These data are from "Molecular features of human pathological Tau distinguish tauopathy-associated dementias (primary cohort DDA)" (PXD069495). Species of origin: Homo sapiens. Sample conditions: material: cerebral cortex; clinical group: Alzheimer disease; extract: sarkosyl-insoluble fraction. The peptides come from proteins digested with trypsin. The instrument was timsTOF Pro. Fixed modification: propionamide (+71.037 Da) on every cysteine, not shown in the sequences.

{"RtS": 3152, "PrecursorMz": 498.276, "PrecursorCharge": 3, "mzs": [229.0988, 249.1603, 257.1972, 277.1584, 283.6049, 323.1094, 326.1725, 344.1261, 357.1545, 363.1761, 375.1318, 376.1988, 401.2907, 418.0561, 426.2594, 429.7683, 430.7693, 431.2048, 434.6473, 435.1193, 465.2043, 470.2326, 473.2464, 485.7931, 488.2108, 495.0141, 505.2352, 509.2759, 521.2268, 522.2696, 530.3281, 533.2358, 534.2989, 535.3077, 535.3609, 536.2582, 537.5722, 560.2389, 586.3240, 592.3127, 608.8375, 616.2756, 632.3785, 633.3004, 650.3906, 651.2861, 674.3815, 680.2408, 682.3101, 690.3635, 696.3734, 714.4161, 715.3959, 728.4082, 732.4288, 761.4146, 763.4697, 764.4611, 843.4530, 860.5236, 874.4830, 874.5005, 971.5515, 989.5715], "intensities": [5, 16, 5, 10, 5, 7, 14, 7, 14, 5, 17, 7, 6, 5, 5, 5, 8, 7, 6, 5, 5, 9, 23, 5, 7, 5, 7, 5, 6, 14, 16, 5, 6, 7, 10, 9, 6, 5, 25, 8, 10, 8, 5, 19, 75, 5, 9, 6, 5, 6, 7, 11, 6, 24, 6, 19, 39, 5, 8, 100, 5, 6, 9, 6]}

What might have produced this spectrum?
LYNNQPIDFLKK
ID confidence: 99%

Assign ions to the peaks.
249.1603 a2 | 257.1972 y2-H2O | 277.1584 b2 | 326.1725 PID internal | 357.1545 NNQ internal | 430.7693 y7(2+) | 485.7931 y8-H2O(2+) | 488.2108 b4-NH3 | 505.2352 b4 | 535.3609 y4 | 586.3240 PIDFL internal | 608.8375 y10(2+) | 616.2756 b5-NH3 | 632.3785 y5-H2O | 633.3004 b5 | 650.3906 y5 | 690.3635 y11(2+) | 714.4161 PIDFLK internal | 763.4697 y6 | 860.5236 y7 | 971.5515 y8-NH3

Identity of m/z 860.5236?
The signal at m/z 860.5236 corresponds to y7, namely the last 7 residues (PIDFLKK), charge 1+.

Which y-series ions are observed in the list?
y4, y5, y6, y7, y10 and y11.

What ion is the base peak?
The annotation at m/z 860.5236 is y7, which stands for the last 7 residues (PIDFLKK), charge 1+.